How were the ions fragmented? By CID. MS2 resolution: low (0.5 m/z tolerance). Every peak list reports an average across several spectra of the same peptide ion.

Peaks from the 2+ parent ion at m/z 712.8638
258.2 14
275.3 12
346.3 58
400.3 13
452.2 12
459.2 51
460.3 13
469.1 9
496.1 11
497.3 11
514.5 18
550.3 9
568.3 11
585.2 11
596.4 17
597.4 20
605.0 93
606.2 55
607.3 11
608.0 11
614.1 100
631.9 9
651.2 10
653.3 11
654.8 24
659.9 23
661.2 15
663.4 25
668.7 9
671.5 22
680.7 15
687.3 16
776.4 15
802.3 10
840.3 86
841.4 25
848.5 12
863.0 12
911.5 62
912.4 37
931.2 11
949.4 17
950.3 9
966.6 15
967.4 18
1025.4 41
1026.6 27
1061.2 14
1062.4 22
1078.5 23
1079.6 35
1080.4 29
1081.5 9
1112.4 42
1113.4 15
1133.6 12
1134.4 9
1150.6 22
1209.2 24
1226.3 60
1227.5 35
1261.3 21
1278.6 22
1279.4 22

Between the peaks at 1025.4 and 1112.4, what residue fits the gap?
Difference 87.0, in line with serine (S) (residue mass 87.0).

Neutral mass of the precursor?
From (m/z − 1.00728) × 2 we get 1423.713 Da.

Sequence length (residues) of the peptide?
13 residues.

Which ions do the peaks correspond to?
y2 = 275.3 | y3 = 346.3 | y4 = 459.2 | y7 = 840.3 | y8 = 911.5 | y9 = 1025.4 | y10 = 1112.4 | y11 = 1226.3 | y11^2+ = 614.1 | y12^2+ = 663.4 | b4 = 400.3 | b6 = 585.2 | b10 = 1079.6 | b11 = 1150.6 | b12 = 1278.6 | b5-18 = 496.1 | b8-17 = 802.3 | b9-17 = 949.4 | b10-17 = 1062.4 | y4 isotope = 460.3 | y7 isotope = 841.4 | y8 isotope = 912.4 | b9-17 isotope = 950.3 | y9 isotope = 1026.6 | b10 isotope = 1080.4 | y10 isotope = 1113.4 | y11 isotope = 1227.5 | b12 isotope = 1279.4

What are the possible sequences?
VVNSNAM[Oxidation]SFLAQK
Probability correct: 99%
Close rivals: n/a

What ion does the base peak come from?
What appears at m/z 614.1 is y11^2+, namely the last 11 residues (NSNAMSFLAQK), charge 2+.